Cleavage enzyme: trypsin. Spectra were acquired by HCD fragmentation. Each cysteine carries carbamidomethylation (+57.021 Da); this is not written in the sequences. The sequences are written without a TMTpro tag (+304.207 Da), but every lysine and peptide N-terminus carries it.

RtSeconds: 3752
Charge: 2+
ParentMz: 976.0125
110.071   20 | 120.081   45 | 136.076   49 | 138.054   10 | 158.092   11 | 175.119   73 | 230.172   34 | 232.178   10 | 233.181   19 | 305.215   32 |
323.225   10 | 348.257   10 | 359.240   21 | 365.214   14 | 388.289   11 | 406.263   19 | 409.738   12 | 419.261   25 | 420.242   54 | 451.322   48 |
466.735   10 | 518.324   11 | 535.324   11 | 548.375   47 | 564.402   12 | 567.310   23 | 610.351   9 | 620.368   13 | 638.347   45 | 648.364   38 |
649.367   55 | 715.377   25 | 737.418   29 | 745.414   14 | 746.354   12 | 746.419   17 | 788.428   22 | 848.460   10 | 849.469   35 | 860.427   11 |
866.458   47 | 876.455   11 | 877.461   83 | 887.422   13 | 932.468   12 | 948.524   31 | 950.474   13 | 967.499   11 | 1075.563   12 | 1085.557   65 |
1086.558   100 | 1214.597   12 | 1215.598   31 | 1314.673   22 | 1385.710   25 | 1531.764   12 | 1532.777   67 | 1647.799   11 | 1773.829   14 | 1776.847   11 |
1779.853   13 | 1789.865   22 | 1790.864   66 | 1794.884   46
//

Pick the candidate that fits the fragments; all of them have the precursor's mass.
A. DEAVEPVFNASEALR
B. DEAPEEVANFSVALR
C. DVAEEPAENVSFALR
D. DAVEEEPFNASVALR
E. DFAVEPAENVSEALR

E, which is DFAVEPAENVSEALR. Matches (b and y ions) = 4 for A, 4 for B, 4 for C, 4 for D and 11 for E.

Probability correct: 0.99
Matched peaks:
120.081 immonium F
158.092 y(1)-NH3
175.119 y(1)
305.215 intact tag
359.240 y(3)
420.242 b(1)
567.310 b(2)
610.351 a(3)
638.347 b(3)
737.418 b(4)
788.428 y(7)
866.458 b(5)
967.499 p-NH3++
1085.557 y(10)
1214.597 y(11)
1531.764 y(14)